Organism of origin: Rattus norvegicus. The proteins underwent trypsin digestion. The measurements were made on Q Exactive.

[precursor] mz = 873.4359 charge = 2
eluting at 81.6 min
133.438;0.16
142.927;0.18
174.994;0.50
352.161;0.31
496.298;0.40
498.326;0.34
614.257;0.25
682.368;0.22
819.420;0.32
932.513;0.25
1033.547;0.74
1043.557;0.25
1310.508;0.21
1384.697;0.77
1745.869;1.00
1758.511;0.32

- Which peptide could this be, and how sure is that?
  FDVHDVTLHADAIHR
Certainty: high, 99%

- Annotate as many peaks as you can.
  y4+	496.30
y6+	682.37
y7+	819.42
y8+	932.51
y9+	1033.55
y12+	1384.70
b5+	614.26
precursor+	1745.87
internal DVH	352.16

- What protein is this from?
  Elongation factor 2 (Eef2, P05197), residues 702 to 716; it is shared, with other genes numbering 1.

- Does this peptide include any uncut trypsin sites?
  No, none.

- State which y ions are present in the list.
  y4, y6, y7, y8, y9 and y12.

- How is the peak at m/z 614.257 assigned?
  The signal at m/z 614.257 is annotated b5+: the first 5 residues (FDVHD), charge 1+.